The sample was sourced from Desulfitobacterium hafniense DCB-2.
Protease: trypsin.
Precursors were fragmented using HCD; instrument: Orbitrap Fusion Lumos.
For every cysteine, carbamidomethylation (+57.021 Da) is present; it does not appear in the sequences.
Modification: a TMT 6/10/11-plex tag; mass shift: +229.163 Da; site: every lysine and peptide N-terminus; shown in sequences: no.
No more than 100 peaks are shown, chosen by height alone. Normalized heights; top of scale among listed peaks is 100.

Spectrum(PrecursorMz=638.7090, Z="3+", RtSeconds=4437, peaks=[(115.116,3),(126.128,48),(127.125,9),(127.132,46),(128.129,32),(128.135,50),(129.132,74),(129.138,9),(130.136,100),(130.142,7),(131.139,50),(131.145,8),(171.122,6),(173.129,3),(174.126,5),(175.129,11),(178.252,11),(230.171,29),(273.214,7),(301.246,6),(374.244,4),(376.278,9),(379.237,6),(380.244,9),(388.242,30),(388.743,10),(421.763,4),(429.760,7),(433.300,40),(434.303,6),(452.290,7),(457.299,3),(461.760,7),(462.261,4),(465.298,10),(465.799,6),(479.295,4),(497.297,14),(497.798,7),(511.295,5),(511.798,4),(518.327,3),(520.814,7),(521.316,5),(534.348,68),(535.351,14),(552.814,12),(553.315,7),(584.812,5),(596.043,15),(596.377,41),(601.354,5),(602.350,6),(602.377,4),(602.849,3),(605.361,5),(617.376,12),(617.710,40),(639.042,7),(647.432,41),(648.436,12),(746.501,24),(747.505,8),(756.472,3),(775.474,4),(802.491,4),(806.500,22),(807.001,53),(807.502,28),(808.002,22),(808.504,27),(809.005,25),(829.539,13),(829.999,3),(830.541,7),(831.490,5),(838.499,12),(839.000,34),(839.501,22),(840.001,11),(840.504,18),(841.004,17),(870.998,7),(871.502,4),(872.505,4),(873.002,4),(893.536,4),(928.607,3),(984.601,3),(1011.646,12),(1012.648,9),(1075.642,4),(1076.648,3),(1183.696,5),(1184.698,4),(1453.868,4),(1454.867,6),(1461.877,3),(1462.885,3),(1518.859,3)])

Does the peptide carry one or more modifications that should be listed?
Yes, this peptide carries dioxidation on M4 and oxidation on M6.

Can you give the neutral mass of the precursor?
That works out to 1913.105 Da: (m/z − 1.00728) × 3.

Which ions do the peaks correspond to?
126.128 = reporter ion | 127.125 = reporter ion | 127.132 = reporter ion | 128.129 = reporter ion | 128.135 = reporter ion | 129.132 = reporter ion | 129.138 = reporter ion | 130.136 = reporter ion | 130.142 = reporter ion | 131.139 = reporter ion | 131.145 = reporter ion | 230.171 = cleaved tag | 376.278 = y1 | 380.244 = b3 2+ | 433.300 = y2 | 434.303 = y2 iso1 | 461.760 = b4 2+ | 462.261 = b4 2+ iso1 | 511.295 = b5 2+ | 511.798 = b5 2+ iso1 | 534.348 = y3 | 535.351 = y3 iso1 | 584.812 = b6 2+ | 617.376 = precursor-CH4SO 3+ | 647.432 = y4 | 648.436 = y4 iso1 | 746.501 = y5 | 747.505 = y5 iso1 | 829.539 = y6-CH4SO | 830.541 = y6-CH4SO iso1 | 893.536 = y6 | 928.607 = y7-CH4SO

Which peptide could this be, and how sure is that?
KGDM[+31.9898]VM[+15.9949]VITGK
Reliability: 90%

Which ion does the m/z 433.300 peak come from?
The identity of the m/z 433.300 peak is y2: the last 2 residues (GK), charge 1+.

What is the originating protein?
Large ribosomal subunit protein uL24 (rplX, Q250M1), residues 12 to 22.

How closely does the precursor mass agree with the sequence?
The calculated m/z comes out at 638.7051, for an error of +6.1 ppm.

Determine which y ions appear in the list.
y1, y2, y3, y4, y5 and y6.